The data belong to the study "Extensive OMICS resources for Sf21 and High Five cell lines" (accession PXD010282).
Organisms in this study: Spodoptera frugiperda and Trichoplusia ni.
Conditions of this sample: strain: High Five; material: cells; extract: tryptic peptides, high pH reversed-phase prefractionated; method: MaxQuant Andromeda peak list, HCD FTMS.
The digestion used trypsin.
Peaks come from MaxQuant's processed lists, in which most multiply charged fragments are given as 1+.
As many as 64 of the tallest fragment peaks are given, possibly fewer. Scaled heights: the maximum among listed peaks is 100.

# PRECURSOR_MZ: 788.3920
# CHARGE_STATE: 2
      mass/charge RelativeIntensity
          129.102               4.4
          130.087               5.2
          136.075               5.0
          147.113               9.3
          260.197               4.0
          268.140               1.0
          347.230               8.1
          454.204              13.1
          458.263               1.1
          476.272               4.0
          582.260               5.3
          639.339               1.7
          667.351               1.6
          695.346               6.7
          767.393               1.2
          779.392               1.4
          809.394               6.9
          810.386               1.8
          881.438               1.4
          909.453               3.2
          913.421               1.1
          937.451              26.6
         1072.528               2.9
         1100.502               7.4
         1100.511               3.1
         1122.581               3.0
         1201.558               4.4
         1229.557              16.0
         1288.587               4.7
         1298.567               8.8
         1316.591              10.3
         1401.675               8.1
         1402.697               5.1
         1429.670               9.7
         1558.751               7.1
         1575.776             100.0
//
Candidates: {"[Gln->pyro-Glu]-QRADQLNQYESLK": "99%"}
Molecular formula: C67H106N20O24
Precursor error: +0.4 ppm
Explained intensity: 92%
Cleavages seen: 10 of 12
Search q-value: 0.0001
Observed mass: 1574.769 Da
Order not fixed by the main ion series: Q1-R2, A3-D4
Explained peaks:
129.102	y1-H2O+
130.087	y1-NH3+
136.075	imm(Y)
147.113	y1+
260.197	y2+
268.140	b2+
347.230	y3+
454.204	b4+
458.263	y4-H2O+
476.272	y4+
582.260	b5+
639.339	y5+
667.351	a6+
695.346	b6+
767.393	y6+
779.392	precursor-H2O++
809.394	b7+
881.438	y7+
909.453	a8+
937.451	b8+
1100.511	b9+
1122.581	y9+
1201.558	a10+
1229.557	b10+
1288.587	a11+
1298.567	b11-H2O+
1316.591	b11+
1401.675	a12+
1429.670	b12+
1575.776	precursor+